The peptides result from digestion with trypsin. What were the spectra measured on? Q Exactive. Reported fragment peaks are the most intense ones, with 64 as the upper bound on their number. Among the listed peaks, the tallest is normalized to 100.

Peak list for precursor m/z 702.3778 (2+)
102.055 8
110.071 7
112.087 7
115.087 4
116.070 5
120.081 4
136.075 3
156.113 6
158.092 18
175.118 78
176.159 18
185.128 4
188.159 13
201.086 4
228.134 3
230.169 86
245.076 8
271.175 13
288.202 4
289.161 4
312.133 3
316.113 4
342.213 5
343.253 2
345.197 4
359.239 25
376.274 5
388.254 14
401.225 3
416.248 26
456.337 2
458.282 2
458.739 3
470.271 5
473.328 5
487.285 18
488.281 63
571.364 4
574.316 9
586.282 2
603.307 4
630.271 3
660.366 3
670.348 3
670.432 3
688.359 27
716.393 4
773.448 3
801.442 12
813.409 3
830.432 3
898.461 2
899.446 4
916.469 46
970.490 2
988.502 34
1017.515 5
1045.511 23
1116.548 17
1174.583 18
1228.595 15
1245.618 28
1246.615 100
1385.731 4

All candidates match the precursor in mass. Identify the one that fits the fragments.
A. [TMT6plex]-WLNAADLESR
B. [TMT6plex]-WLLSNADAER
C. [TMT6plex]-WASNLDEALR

Choice C, [TMT6plex]-WASNLDEALR.

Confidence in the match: very strong
Annotated peaks: 230.169: whole tag | 175.118: y1 | 488.281: y4 | 916.469: b6 | 988.502: y9 | 688.359: b4 | 416.248: b1 | 359.239: y3 | 1045.511: b7 | 158.092: y1-NH3 | 487.285: b2 | 1116.548: b8 | 388.254: a1 | 271.175: y2-NH3 | 801.442: b5 | 574.316: b3 | 102.055: imm. E | 245.076: internal DE | 112.087: imm. R-NH3 | 470.271: y4-H2O | 1017.515: a7 | 342.213: y3-NH3 | 201.086: internal EA | 185.128: internal AL | 603.307: y5 | 288.202: y2 | 716.393: y6 | 899.446: b6-NH3 | 316.113: internal DEA | 830.432: y7 | 813.409: y7-NH3 | 773.448: a5 | 660.366: a4 | 670.348: b4-H2O | 228.134: internal NL | 970.490: y9-H2O | 898.461: b6-H2O | 586.282: y5-NH3